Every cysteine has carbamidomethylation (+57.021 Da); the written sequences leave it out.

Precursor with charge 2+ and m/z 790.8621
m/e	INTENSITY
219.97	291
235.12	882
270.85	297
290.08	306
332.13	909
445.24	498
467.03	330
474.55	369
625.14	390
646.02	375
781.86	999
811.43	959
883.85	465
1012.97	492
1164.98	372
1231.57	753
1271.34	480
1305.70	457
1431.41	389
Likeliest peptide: HPDPYCPPTAPGGSK - 90%
Formula: C69H101N19O22S; Theoretical neutral mass: 1579.7089 Da; Precursor error: +0.5 ppm; Intensity explained: 50%; Backbone bonds with an ion: 4 of 14; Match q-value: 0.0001; Species: Chaetomium thermophilum; Observed mass: 1579.710 Da; Stretches of unproven order: H1-P2, P4-C6, P7-A10, P11-K15
Peaks accounted for: 781.86 parent-H2O++, 811.43 y9, 332.13 b3-H2O, 235.12 b2, 1231.57 y12, 445.24 y5

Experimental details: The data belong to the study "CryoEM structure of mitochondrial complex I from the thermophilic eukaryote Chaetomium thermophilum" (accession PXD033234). The sample analysed here came from Thermochaetoides thermophila. The enzyme used for digestion was trypsin. Run on Orbitrap Fusion Lumos, fragmented with HCD.